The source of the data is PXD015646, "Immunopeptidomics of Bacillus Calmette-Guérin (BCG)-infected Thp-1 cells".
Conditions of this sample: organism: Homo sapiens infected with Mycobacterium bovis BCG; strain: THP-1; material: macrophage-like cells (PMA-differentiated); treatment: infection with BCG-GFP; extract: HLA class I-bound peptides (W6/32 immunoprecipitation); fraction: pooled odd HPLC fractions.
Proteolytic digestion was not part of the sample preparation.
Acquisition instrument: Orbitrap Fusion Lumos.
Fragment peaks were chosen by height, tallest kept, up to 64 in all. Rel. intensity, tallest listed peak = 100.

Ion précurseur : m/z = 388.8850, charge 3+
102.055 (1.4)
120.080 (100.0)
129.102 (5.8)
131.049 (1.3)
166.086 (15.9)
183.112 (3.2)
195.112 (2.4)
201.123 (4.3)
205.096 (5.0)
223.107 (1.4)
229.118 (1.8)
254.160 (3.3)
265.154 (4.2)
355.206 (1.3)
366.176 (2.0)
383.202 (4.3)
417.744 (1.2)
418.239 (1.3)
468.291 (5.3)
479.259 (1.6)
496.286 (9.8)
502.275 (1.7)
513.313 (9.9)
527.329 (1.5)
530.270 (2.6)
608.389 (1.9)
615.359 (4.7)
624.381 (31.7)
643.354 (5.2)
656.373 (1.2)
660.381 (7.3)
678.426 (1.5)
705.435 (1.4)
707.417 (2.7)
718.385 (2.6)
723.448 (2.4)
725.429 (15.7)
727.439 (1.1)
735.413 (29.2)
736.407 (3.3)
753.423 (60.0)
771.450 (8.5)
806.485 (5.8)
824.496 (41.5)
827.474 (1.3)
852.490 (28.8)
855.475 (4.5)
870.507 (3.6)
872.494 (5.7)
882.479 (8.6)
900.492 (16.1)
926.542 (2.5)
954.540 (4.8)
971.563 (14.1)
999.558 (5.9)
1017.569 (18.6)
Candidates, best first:
1. FPRELKEVF (very high)
Calculated monoisotopic mass: 1163.6339 Da | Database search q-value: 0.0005
Identified fragments: Imm-E (102.055), Imm-F (120.080), y1 (166.086), y2 (265.154), int. PRE (383.202), int. PREL (496.286), a4 (502.275), int. RELK (527.329), b4 (530.270), a5 (615.359), int. PRELK (624.381), b5 (643.354), int. PRELKE (753.423), b6 (771.450), a7 (872.494), b7-18 (882.479), b7 (900.492), a8 (971.563), b8 (999.558), y8 (1017.569)